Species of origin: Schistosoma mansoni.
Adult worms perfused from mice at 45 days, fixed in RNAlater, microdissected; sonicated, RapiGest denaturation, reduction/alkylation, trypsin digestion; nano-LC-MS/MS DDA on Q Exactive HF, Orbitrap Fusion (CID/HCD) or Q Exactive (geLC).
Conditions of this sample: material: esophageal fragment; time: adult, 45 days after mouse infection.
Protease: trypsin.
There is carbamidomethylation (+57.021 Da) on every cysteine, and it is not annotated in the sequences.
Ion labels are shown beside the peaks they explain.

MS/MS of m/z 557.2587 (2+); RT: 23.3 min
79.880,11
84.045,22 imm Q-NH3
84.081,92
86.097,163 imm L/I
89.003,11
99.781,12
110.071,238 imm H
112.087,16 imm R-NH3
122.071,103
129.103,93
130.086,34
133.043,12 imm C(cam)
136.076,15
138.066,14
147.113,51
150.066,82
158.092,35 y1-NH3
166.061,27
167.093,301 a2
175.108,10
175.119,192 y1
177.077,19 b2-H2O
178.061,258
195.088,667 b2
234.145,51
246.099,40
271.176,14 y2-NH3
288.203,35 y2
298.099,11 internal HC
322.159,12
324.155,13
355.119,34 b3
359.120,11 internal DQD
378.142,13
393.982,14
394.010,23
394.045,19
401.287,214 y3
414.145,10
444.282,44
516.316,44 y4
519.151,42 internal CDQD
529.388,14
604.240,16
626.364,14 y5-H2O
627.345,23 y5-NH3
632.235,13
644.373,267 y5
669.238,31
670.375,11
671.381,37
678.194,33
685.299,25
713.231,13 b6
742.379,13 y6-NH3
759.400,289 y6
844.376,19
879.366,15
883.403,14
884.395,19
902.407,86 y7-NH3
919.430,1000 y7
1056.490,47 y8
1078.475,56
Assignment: GHCDQDLIR
ID confidence: confident, 99%
Alternative assignments: none found
Mods: only the fixed ones | Molecular formula: C44H72N16O16S | Calculated monoisotopic mass: 1112.5033 Da | Mass error: -0.4 ppm | Intensity explained: 74% | Backbone bonds with an ion: 8 of 8 | Protein's organism: Schistosoma mansoni | Neutral mass: 1112.503 Da